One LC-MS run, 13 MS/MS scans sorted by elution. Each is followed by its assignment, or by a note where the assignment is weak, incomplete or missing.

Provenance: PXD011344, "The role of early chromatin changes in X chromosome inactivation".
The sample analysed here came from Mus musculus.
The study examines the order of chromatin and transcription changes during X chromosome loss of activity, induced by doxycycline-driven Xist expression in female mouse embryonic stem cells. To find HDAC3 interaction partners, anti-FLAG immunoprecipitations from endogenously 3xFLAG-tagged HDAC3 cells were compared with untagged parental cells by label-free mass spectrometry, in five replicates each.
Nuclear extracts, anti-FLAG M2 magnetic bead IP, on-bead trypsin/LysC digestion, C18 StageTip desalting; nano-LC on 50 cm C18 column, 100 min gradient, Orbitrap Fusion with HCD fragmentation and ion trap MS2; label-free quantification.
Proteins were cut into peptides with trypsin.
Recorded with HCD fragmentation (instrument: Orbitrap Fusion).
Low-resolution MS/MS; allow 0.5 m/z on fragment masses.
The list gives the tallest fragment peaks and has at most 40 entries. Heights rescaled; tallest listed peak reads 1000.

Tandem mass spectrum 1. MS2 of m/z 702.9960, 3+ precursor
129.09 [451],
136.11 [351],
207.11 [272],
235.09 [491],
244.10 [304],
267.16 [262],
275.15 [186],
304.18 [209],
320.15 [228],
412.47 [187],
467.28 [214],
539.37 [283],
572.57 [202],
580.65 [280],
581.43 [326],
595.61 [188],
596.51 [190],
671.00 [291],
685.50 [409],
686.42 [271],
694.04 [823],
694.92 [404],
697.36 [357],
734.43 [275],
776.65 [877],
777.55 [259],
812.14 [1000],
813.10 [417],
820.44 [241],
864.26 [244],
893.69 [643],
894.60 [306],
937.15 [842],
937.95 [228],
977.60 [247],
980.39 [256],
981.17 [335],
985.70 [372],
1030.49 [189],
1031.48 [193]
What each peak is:
129.09: y1-18
136.11: imm. Y
207.11: a2
235.09: b2
275.15: y2
304.18: b3-18
412.47: y3
467.28: b4-18
539.37: b9^2+
697.36: prec-18^3+
776.65: y12^2+
812.14: y13^2+
893.69: y14^2+
937.15: y15^2+
980.39: y16^2+
981.17: b16^2+
1030.49: y8
Hits:
* M[+15.9949]SSYAFFVQTCREEHKK (confidence 0.99)
Precursor error: -0.1 ppm | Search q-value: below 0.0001

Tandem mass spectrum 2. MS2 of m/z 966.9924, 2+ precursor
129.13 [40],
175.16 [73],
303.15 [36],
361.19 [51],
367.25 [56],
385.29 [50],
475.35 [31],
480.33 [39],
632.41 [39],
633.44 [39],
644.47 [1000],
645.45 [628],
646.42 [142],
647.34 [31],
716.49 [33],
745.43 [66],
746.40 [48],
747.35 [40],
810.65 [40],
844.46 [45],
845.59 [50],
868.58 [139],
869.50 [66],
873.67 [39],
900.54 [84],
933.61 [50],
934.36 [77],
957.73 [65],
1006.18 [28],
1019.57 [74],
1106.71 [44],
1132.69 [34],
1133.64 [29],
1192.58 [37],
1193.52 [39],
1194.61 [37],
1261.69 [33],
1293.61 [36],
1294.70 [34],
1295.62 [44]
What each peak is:
129.13: y1-18
475.35: y4
633.44: y6
644.47: a6
810.65: y15^2+
844.46: y8-17
1019.57: y10
1132.69: y11
1133.64: y11 M+1
1261.69: y12
Hits:
* LAETQEEISAEVSAKAEK (confidence 0.90)
Precursor error: +0.8 ppm | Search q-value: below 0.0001 | Source protein: Putative RNA-binding protein Luc7-like 1 (Luc7l, Q9CYI4)

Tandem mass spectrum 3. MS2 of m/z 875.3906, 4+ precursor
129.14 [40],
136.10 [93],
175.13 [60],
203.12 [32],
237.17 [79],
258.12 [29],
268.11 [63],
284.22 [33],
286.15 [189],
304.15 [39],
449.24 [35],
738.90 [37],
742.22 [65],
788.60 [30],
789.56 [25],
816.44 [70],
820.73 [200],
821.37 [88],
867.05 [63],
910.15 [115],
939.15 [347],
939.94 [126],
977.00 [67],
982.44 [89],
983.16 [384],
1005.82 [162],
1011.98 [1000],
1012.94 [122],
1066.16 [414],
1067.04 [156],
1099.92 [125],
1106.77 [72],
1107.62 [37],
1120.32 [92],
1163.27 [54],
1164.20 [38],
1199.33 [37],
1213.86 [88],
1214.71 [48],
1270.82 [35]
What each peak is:
129.14: y1-18
136.10: imm. Y
175.13: a2
203.12: b2
284.22: y2
286.15: b3-18
304.15: b3
449.24: b4-18
788.60: y13^2+
816.44: b15^2+
820.73: b21^3+
910.15: y23^3+
939.15: y24^3+
982.44: y25^3+
1005.82: y26-18^3+ or y26-17^3+
1066.16: y27^3+
1099.92: y28^3+
1106.77: y18^2+
1163.27: y19^2+
1213.86: y20^2+
Hits:
* DSTYSMSSTLTLTKDEYERHNSYTCEATHK (confidence 0.90)
Precursor error: -0.5 ppm | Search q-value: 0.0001

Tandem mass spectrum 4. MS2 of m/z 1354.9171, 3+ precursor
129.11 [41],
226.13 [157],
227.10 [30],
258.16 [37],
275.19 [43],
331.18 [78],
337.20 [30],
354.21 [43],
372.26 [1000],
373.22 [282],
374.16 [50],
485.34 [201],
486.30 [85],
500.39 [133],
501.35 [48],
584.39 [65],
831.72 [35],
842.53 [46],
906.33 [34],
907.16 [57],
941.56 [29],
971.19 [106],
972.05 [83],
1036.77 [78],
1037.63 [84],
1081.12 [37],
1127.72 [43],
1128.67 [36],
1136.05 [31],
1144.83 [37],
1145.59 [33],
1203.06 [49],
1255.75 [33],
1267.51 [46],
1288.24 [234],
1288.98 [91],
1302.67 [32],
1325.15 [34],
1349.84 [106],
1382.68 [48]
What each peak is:
129.11: y1-18
258.16: y2-17
275.19: y2
331.18: b3
354.21: y3-18
372.26: y3
373.22: y3 M+1
485.34: y4
486.30: y4 M+1
584.39: y5
906.33: b16^2+
941.56: y8
971.19: b17^2+
1036.77: b18^2+
Hits:
* KMAPPPKEVEEDSEDEEMSEDEDDSSGEEEVVIPQK (confidence 0.90)
Precursor error: +1.0 ppm | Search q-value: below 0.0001 | Source protein: Nucleolin (Ncl, P09405)

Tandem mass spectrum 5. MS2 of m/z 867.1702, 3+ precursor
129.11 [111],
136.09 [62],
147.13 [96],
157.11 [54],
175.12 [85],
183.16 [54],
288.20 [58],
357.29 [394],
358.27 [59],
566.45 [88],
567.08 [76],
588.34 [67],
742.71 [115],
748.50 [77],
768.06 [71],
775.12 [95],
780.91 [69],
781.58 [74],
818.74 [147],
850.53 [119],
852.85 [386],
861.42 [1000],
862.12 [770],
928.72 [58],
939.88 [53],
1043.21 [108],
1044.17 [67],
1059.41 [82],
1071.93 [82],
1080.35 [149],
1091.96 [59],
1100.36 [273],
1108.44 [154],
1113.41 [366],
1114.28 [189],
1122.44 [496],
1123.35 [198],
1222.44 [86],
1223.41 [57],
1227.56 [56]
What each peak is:
129.11: a1 or y1-18
147.13: y1
357.29: y3
358.27: y3 M+1
566.45: b10^2+
748.50: b21^3+
780.91: b22^3+
781.58: y22^3+
818.74: b23^3+
850.53: a8
928.72: b17^2+
1043.21: b19^2+
1071.93: b20^2+
1122.44: b21^2+
1222.44: y23^2+
1227.56: b23^2+
Hits:
* RTPELPLAPRPLKEGSITQGTPLK (confidence 0.90)
Precursor error: +1.2 ppm | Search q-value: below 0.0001 | Source protein: Nuclear receptor corepressor 2 (Ncor2, Q9WU42)

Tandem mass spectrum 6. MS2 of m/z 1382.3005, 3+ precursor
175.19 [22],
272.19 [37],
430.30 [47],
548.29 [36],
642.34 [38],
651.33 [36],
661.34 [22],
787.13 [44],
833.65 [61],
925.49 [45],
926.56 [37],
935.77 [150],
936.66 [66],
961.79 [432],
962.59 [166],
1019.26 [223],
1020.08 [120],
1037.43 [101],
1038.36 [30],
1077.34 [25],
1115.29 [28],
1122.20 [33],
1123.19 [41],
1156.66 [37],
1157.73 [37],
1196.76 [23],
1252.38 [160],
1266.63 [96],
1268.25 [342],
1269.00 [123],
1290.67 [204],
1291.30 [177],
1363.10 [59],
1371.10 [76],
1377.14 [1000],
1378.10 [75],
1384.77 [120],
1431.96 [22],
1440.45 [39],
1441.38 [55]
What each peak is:
175.19: y1
272.19: y2
430.30: b7^2+
548.29: b4
651.33: y5
661.34: b5
833.65: y13^2+
961.79: y15^2+
1019.26: y16^2+
1252.38: y29^3+
1266.63: b10
1290.67: y30^3+
1440.45: y22^2+
Hits:
* FEDRIPTYEDQWSYYDDKQPYQPRPFENQHPR (confidence 0.90)
Precursor error: +0.5 ppm | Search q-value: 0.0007 | Source protein: Tight junction protein 1 (Tjp1, P39447)

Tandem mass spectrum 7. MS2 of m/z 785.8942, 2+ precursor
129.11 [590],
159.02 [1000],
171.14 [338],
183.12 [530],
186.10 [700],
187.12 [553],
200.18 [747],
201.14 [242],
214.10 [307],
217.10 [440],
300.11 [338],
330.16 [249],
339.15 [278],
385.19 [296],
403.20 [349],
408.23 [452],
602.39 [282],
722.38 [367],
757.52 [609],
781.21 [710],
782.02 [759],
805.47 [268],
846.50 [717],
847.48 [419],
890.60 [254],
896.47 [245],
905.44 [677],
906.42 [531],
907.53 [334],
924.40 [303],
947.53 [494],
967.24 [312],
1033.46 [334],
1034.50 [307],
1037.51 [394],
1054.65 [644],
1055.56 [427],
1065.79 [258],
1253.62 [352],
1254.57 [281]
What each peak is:
129.11: y1-18
183.12: b2-17
200.18: b2
300.11: a3
602.39: y5-17
1054.65: y9
1055.56: y9 M+1
1065.79: b10
Hits:
* KAQSTQGSYNRAMK isolated at M+1 (confidence 0.25)
* [+42.0106]-ERPLENVSSNLDR (confidence 0.10)

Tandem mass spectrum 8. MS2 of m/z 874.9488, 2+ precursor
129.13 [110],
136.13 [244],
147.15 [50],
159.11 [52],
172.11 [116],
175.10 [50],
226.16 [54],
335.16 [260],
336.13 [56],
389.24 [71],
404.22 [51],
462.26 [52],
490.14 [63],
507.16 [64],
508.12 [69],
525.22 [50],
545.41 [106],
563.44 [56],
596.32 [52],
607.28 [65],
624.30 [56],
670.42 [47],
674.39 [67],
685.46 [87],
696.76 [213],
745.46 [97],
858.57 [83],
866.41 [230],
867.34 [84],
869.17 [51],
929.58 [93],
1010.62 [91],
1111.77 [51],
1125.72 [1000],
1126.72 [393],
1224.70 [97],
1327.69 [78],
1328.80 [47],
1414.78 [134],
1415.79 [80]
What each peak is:
129.13: y1-18
136.13: imm. Y
147.15: y1
172.11: b2
335.16: b3
404.22: b4-18
507.16: b5-18
508.12: b5-17
525.22: b5
545.41: y5
563.44: y11^2+
596.32: a6
607.28: b6-17
624.30: b6
674.39: y6
745.46: y7
858.57: y8
929.58: y9
1010.62: y10-18
1125.72: y11
1126.72: y11 M+1
1224.70: y12
1327.69: y13
1328.80: y13 M+1
1414.78: y14
1415.79: y14 M+1
Hits:
* NGYSCVPVALAEGLDIK (confidence 0.99)
Precursor error: +0.9 ppm | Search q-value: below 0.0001 | Source protein: Lysine-specific histone demethylase 1A (Kdm1a, Q6ZQ88)

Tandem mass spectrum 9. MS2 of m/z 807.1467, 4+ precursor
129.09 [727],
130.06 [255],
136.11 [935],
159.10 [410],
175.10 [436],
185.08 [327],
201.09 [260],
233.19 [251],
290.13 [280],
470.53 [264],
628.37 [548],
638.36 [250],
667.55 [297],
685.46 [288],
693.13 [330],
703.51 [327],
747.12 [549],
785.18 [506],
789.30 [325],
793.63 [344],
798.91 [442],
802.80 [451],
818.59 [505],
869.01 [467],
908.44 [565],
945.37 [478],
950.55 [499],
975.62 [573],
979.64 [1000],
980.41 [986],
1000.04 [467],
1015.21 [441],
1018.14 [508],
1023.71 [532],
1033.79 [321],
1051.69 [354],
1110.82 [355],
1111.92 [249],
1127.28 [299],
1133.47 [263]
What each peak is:
175.10: y1
201.09: b3^2+
290.13: y2
470.53: y8^2+
685.46: y12^2+
785.18: y15^2+
802.80: prec-18^4+
979.64: b27^3+
1018.14: b28^3+
Hits:
* FRPSLEERLESIISGAALMADSSCTRDDR (confidence 0.90)
Precursor error: +0.7 ppm | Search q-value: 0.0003

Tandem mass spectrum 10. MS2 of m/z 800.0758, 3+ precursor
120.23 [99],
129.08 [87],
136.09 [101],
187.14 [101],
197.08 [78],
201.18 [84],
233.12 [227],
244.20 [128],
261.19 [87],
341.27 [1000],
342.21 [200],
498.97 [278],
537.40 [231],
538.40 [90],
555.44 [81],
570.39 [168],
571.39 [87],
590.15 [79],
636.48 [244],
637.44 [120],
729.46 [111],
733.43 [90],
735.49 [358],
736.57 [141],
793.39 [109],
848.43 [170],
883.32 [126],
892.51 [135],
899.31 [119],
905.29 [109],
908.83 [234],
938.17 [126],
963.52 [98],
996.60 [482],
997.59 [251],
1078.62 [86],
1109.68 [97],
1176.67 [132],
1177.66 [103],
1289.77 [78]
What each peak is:
129.08: y1-18
136.09: imm. Y
187.14: a2
197.08: b2-18
244.20: y2
341.27: y3
537.40: y5
538.40: y5 M+1
570.39: b5
636.48: y6
637.44: y6 M+1
733.43: b6
735.49: y7
736.57: y7 M+1
848.43: b7
963.52: y9
1078.62: y10
1176.67: y11-17
1177.66: y11-17 M+1
Hits:
* TIQNLYDLDEDDDIVVPVPPK (confidence 0.99)
Precursor error: +4.3 ppm | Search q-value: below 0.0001 | Source protein: Polymerase delta-interacting protein 3 (Poldip3, Q3UDD3)

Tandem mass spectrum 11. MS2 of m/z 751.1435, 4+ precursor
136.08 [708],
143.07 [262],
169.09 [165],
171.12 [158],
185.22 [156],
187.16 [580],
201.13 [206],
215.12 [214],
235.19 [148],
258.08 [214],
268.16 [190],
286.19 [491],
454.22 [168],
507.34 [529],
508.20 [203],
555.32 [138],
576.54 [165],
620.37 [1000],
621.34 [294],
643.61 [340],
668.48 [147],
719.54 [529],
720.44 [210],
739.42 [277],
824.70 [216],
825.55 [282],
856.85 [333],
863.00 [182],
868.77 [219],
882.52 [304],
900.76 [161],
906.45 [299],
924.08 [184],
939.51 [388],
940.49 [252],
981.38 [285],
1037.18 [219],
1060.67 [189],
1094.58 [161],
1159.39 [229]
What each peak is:
136.08: imm. Y
187.16: a2
215.12: b2
507.34: y5
508.20: y5 M+1
555.32: b6-18
620.37: y6
621.34: y6 M+1
668.48: y13^2+ or b7-18
719.54: y7
720.44: y7 M+1
882.52: y8
939.51: y9
940.49: y9 M+1
1060.67: b22^2+ or b11
Hits:
* TLTGTVIDSGDGVTHVIPVAEGYVIGSCIK (confidence 0.90)
Precursor error: -1.0 ppm | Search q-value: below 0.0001 | Source protein: Actin-related protein 3 (Actr3, Q99JY9)

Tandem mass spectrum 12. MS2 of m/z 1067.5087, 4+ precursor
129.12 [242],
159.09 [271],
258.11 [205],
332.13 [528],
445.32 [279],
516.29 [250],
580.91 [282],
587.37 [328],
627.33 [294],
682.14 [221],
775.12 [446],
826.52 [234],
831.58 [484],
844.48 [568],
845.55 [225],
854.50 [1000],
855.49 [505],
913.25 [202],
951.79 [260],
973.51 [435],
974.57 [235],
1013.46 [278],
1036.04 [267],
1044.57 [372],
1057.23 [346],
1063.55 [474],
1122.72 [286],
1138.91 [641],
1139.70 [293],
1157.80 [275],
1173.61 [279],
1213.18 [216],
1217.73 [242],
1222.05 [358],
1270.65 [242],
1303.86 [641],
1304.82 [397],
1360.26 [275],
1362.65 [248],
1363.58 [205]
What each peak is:
129.12: y1-18
159.09: imm. W
258.11: y2-17
332.13: y3
445.32: y4
516.29: y5
587.37: y6
682.14: b13^2+
775.12: b14^2+
826.52: y8-18 or a8
831.58: b15^2+
844.48: y8
845.55: y8 M+1
854.50: b8
855.49: b8 M+1
913.25: b16^2+
973.51: y9
974.57: y9 M+1
1013.46: b18^2+
1036.04: y20^2+
1044.57: y10
1138.91: y32^3+
1157.80: y23^2+
1173.61: y11
1213.18: y24-18^2+
1222.05: y24^2+
1303.86: y25^2+
1360.26: y26^2+
1362.65: b13 or b25^2+
Hits:
* KVPDTEALPPQDAWLYEAGDSLHSCLEGAEAEEQAALGQK (confidence 0.90)
Precursor error: -0.1 ppm | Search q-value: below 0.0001 | Source protein: Lysine-rich nucleolar protein 1 (Knop1, Q9Z2Q2)

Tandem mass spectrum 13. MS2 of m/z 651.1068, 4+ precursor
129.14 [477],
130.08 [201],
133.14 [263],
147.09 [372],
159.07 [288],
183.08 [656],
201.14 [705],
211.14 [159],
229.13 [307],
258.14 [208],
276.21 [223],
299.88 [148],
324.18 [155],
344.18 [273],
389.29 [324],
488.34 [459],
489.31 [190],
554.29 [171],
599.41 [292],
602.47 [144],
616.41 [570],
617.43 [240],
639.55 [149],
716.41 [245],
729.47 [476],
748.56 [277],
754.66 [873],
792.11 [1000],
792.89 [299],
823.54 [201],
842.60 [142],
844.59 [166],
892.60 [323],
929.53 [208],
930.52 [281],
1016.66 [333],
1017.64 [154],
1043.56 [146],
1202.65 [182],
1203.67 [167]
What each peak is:
129.14: y1-18
147.09: y1
159.07: imm. W
201.14: a2
211.14: b2-18
229.13: b2
258.14: y2-18
276.21: y2
324.18: b3-18
389.29: y3
488.34: y4
489.31: y4 M+1
554.29: b5-18
599.41: y5-17
616.41: y5
617.43: y5 M+1
729.47: y6
792.11: y20^3+
842.60: y7
844.59: y14^2+
929.53: y8
1016.66: y9
1017.64: y9 M+1
1043.56: b9
1202.65: y10
1203.67: y10 M+1
Hits:
* EVLDDLTKEDLKWSSLLQVIEK (confidence 0.99)
Precursor error: +1.2 ppm | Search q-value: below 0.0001 | Source protein: E3 ubiquitin-protein ligase listerin (Ltn1, Q6A009)